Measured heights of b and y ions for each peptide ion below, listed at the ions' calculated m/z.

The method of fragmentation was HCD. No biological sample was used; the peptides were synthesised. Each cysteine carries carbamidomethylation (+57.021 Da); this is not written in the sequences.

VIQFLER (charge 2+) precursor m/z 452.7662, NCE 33
175.119 = 28 [y1+]; 213.160 = 11 [b2+]; 304.162 = 10 [y2+]; 341.218 = 4 [b3+]; 417.246 = 17 [y3+]; 564.314 = 46 [y4+]
692.373 = 100 [y5+]; 805.457 = 14 [y6+]

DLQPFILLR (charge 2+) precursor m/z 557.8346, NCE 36
175.119 = 10 [y1+]; 229.118 = 14 [b2+]; 288.203 = 4 [y2+]; 357.177 = 3 [b3+]; 379.750 = 2 [y6++]; 401.287 = 10 [y3+]
514.371 = 8 [y4+]; 661.440 = 11 [y5+]; 758.492 = 100 [y6+]; 886.551 = 8 [y7+]

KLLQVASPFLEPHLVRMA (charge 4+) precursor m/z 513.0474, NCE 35
221.095 = 1 [y2+]; 242.168 = 6 [b4++]; 291.702 = 8 [b5++]; 327.221 = 9 [b6++]; 355.270 = 8 [b3+]; 363.708 = 24 [y6++]
370.737 = 11 [b7++]; 377.197 = 13 [y3+]; 412.234 = 100 [y7++]; 437.241 = 69 [y11+++]; 466.252 = 3 [y12+++]; 476.265 = 18 [y4+]
476.755 = 8 [y8++]; 483.329 = 47 [b4+]; 533.297 = 21 [y9++]; 582.397 = 51 [b5+]; 589.349 = 22 [y5+]; 606.832 = 32 [y10++]
653.434 = 18 [b6+]; 655.358 = 50 [y11++]; 698.874 = 17 [y12++]; 726.408 = 8 [y6+]; 734.392 = 3 [y13++]; 740.466 = 9 [b7+]
823.461 = 61 [y7+]; 952.503 = 13 [y8+]; 1065.587 = 9 [y9+]; 1212.656 = 1 [y10+]

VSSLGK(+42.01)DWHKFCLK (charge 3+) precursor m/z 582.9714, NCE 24
147.113 = 2 [y1+]; 187.108 = 15 [b2+]; 274.140 = 2 [b3+]; 509.768 = 4 [y7++]; 567.296 = 3 [y4+]; 652.334 = 4 [y9++]
680.845 = 56 [y10++]; 695.391 = 1 [y5+]; 737.387 = 24 [y11++]; 780.903 = 100 [y12++]; 824.419 = 80 [y13++]; 1133.556 = 1 [y8+]

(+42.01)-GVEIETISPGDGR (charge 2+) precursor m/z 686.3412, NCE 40
175.119 = 64 [y1+]; 199.108 = 72 [b2+]; 232.140 = 82 [y2+]; 328.150 = 100 [b3+]; 347.167 = 4 [y3+]; 404.189 = 4 [y4+]
441.234 = 17 [b4+]; 501.242 = 33 [y5+]; 588.274 = 52 [y6+]; 802.405 = 26 [y8+]; 931.448 = 24 [y9+]; 1044.532 = 7 [y10+]

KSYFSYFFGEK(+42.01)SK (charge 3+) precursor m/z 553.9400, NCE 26
147.113 = 1 [y1+]; 234.145 = 4 [y2+]; 267.150 = 7 [y4++]; 295.661 = 4 [y5++]; 369.195 = 26 [y6++]; 404.250 = 11 [y3+]
442.729 = 6 [y7++]; 526.266 = 3 [b4+]; 533.293 = 9 [y4+]; 590.314 = 100 [y5+]; 613.298 = 15 [b5+]; 737.383 = 76 [y6+]
776.361 = 65 [b6+]; 884.451 = 17 [y7+]; 923.430 = 46 [b7+]; 1070.498 = 2 [b8+]

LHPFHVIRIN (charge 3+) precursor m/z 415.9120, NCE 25
133.061 = 4 [y1+]; 251.150 = 56 [b2+]; 307.703 = 2 [y5++]; 316.669 = 5 [b5++]; 366.203 = 2 [b6++]; 376.232 = 34 [y6++]
402.246 = 5 [y3+]; 449.767 = 9 [y7++]; 498.293 = 100 [y8++]; 515.330 = 22 [y4+]; 566.822 = 6 [y9++]; 614.398 = 23 [y5+]
632.330 = 5 [b5+]; 751.457 = 14 [y6+]; 898.526 = 5 [y7+]

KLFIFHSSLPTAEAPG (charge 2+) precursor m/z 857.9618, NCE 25
173.092 = 70 [y2+]; 242.186 = 1 [b2+]; 244.129 = 13 [y3+]; 373.172 = 3 [y4+]; 389.255 = 1 [b3+]; 502.339 = 3 [b4+]
537.311 = 1 [b9++]; 585.837 = 2 [b10++]; 636.361 = 6 [b11++]; 642.309 = 8 [y7+]; 649.407 = 3 [b5+]; 671.880 = 12 [b12++]
736.401 = 47 [b13++]; 771.919 = 100 [b14++]; 786.466 = 3 [b6+]; 820.446 = 6 [b15++]; 873.498 = 2 [b7+]; 960.530 = 2 [b8+]
1066.516 = 2 [y11+]; 1073.614 = 21 [b9+]; 1213.585 = 2 [y12+]; 1271.715 = 2 [b11+]; 1342.752 = 3 [b12+]; 1471.794 = 5 [b13+]
1542.832 = 13 [b14+]

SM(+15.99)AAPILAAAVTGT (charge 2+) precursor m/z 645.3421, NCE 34
120.066 = 10 [y1+]; 177.087 = 10 [y2+]; 235.075 = 59 [b2+]; 278.135 = 15 [y3+]; 306.112 = 100 [b3+]; 377.149 = 32 [b4+]
377.203 = 3 [y4+]; 448.240 = 1 [y5+]; 474.202 = 3 [b5+]; 587.286 = 16 [b6+]; 700.370 = 24 [b7+]; 771.407 = 18 [b8+]
842.444 = 11 [b9+]; 913.481 = 12 [b10+]

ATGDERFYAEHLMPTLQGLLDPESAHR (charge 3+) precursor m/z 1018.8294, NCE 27
175.119 = 4 [y1+]; 470.247 = 4 [y4+]; 639.281 = 37 [b11++]; 695.823 = 52 [b12++]; 696.342 = 100 [y6+]; 761.343 = 41 [b13++]
767.405 = 22 [y14++]; 811.369 = 11 [y7+]; 832.925 = 7 [y15++]; 916.935 = 7 [b16++]; 924.453 = 15 [y8+]; 980.965 = 11 [b17++]
1009.475 = 7 [b18++]; 1066.017 = 7 [b19++]; 1094.559 = 19 [y10+]; 1122.560 = 4 [b20++]; 1140.496 = 11 [b10+]; 1180.073 = 19 [b21++]
1222.617 = 11 [y11+]; 1277.555 = 4 [b11+]; 1390.639 = 7 [b12+]; 1521.679 = 15 [b13+]; 1533.802 = 22 [y14+]

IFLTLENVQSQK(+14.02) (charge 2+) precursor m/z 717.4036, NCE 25
161.128 = 4 [y1+]; 261.160 = 65 [b2+]; 289.187 = 3 [y2+]; 374.244 = 16 [b3+]; 376.219 = 13 [y3+]; 475.292 = 15 [b4+]
480.261 = 4 [y8++]; 504.278 = 17 [y4+]; 530.785 = 4 [y9++]; 587.327 = 21 [y10++]; 588.376 = 6 [b5+]; 603.346 = 11 [y5+]
660.862 = 8 [y11++]; 717.389 = 100 [y6+]; 831.461 = 1 [b7+]; 846.432 = 56 [y7+]; 930.529 = 2 [b8+]; 959.516 = 37 [y8+]
1058.588 = 1 [b9+]; 1060.563 = 68 [y9+]; 1173.647 = 45 [y10+]; 1320.716 = 4 [y11+]

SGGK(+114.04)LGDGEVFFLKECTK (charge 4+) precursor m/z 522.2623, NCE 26
145.061 = 21 [b2+]; 147.113 = 6 [y1+]; 202.082 = 5 [b3+]; 222.614 = 3 [b4++]; 279.156 = 13 [b5++]; 307.666 = 6 [b6++]
333.168 = 2 [y5++]; 358.188 = 2 [y8+++]; 365.180 = 10 [b7++]; 389.710 = 2 [y6++]; 391.211 = 3 [y9+++]; 393.691 = 2 [b8++]
408.191 = 3 [y3+]; 444.220 = 20 [b4+]; 453.232 = 4 [y11+++]; 463.244 = 13 [y7++]; 491.575 = 3 [y12+++]; 507.746 = 3 [b10++]
536.778 = 37 [y8++]; 548.276 = 6 [y14+++]; 557.304 = 19 [b5+]; 586.313 = 68 [y9++]; 614.326 = 8 [b6+]; 628.989 = 21 [y15+++]
647.996 = 31 [y16+++]; 650.834 = 19 [y10++]; 665.329 = 19 [y5+]; 667.003 = 25 [y17+++]; 679.345 = 78 [y11++]; 729.353 = 7 [b7+]
736.858 = 47 [y12++]; 765.369 = 100 [y13++]; 778.413 = 10 [y6+]; 786.374 = 4 [b8+]; 821.911 = 27 [y14++]; 915.417 = 5 [b9+]
925.481 = 8 [y7+]; 1072.550 = 8 [y8+]; 1171.618 = 2 [y9+]

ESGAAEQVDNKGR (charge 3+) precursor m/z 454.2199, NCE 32
175.119 = 12 [y1+]; 217.082 = 5 [b2+]; 232.140 = 21 [y2+]; 237.643 = 14 [y4++]; 295.156 = 10 [y5++]; 344.690 = 13 [y6++]
360.235 = 11 [y3+]; 408.720 = 30 [y7++]; 416.178 = 1 [b5+]; 473.241 = 47 [y8++]; 474.278 = 40 [y4+]; 508.760 = 100 [y9++]
544.278 = 54 [y10++]; 572.789 = 30 [y11++]; 589.305 = 78 [y5+]; 616.305 = 22 [y12++]; 688.374 = 63 [y6+]; 816.432 = 36 [y7+]
945.475 = 13 [y8+]; 1016.512 = 5 [y9+]

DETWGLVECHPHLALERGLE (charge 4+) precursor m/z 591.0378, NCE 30
148.060 = 21 [y1+]; 245.077 = 69 [b2+]; 261.145 = 9 [y2+]; 346.124 = 18 [b3+]; 450.761 = 2 [y8++]; 474.267 = 3 [y4+]
477.910 = 4 [y12+++]; 519.291 = 2 [y9++]; 520.924 = 4 [y13+++]; 553.947 = 28 [y14+++]; 567.817 = 17 [y10++]; 589.225 = 3 [b5+]
603.310 = 8 [y5+]; 610.649 = 61 [y16+++]; 636.346 = 9 [y11++]; 672.676 = 39 [y17+++]; 706.358 = 32 [y18+++]; 716.362 = 34 [y12++]
780.883 = 64 [y13++]; 787.431 = 17 [y7+]; 830.417 = 74 [y14++]; 886.959 = 17 [y15++]; 900.515 = 6 [y8+]; 915.470 = 100 [y16++]
1134.627 = 10 [y10+]